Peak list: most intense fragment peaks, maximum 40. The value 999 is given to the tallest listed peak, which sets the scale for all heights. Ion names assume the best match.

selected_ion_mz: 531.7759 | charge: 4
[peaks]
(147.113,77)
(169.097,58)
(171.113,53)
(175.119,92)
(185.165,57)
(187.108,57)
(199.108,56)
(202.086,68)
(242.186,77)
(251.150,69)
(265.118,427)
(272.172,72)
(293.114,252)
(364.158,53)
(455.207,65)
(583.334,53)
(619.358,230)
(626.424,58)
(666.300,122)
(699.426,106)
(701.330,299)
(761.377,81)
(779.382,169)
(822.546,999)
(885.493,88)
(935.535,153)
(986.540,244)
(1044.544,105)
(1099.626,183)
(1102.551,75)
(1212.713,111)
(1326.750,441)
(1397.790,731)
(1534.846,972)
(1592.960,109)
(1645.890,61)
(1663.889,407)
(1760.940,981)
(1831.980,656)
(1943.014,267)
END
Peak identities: 175.119 = y1, 272.172 = y2, 699.426 = y6, 885.493 = y8, 986.540 = y9, 1099.626 = y10, 1212.713 = y11, 1326.750 = y12, 1397.790 = y13, 1534.846 = y14, 1663.889 = y15, 1760.940 = y16, 1831.980 = y17, 293.114 = b2, 364.158 = b6 2+, 583.334 = y5-NH3, 1645.890 = y15-H2O, 1943.014 = y18-H2O, 265.118 = a2, 169.097 = AP internal, 171.113 = VA internal
Potential peptides: {"YEAPEHANLLTGEVATRPR": "very strong"}
Mods: none | Elemental formula: C92H146N28O30 | Calculated monoisotopic mass: 2123.0760 Da | Precursor mass error: -0.7 ppm | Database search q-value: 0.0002 | From protein: ferric-chelate reductase (NADPH) (SMACR_01509, A0A8S8ZIW8) | Location: 44-62 | Organism: Sordaria macrospora | Measured neutral mass: 2123.074 Da | Order not shown by the fragments: Y1-E2, G12-E13, V14-R17

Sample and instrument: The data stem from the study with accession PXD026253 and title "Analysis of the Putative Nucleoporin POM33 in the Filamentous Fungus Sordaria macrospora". The sample was prepared from Sordaria macrospora. Experimental condition: material: mycelium; medium: biomalt maize medium (BMM), liquid; time: 3 days growth; extract: anti-TagRFP-T pulldown, in-gel tryptic digest. Peptides were generated by digestion with trypsin. Mass spectrometer used: Q Exactive HF. The peak lists were processed by MaxQuant, which moves fragments of known charge to their 1+ m/z.